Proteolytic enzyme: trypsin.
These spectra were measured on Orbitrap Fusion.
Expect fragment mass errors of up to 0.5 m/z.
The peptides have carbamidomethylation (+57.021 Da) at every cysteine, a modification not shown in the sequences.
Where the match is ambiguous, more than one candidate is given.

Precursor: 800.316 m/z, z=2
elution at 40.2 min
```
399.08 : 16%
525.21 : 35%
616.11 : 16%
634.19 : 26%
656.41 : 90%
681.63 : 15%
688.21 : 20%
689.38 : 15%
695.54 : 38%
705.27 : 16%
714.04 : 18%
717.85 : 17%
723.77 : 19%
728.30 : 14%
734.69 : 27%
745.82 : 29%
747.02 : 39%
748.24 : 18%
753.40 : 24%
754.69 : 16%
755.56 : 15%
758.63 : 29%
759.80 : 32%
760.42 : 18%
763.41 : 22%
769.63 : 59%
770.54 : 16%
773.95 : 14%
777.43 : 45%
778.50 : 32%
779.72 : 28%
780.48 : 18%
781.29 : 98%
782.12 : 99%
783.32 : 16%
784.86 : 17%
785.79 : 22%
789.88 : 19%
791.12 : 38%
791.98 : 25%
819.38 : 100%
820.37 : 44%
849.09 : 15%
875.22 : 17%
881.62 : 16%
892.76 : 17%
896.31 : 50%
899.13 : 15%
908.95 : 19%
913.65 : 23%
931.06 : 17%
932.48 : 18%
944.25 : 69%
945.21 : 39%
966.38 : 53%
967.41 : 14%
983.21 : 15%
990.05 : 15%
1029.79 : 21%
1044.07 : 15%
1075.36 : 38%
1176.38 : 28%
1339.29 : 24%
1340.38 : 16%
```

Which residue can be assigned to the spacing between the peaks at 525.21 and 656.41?
The gap equals 131.20 and corresponds to methionine (M), which has a residue mass of 131.04.

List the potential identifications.
EDMEEFYMTYEL (almost certain)

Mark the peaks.
525.21: y(4), 656.41: y(5), 819.38: y(6), 966.38: y(7), 634.19: b(5), 781.29: b(6), 944.25: b(7), 1075.36: b(8), 1176.38: b(9), 616.11: b(5)-H2O, 791.12: precursor-H2O^2, 820.37: y(6) 13C, 945.21: b(7) 13C, 967.41: y(7) 13C

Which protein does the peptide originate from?
TfoX/Sxy family DNA transformation protein (B2M23_09015, A0A0U3GBA3), residues 81 to 92.

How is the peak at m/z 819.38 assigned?
Assignment for m/z 819.38: y(6), i.e. the last 6 residues (YMTYEL), charge 1+.

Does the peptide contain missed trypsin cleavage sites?
No site was missed.

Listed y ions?
y4, y5, y6 and y7.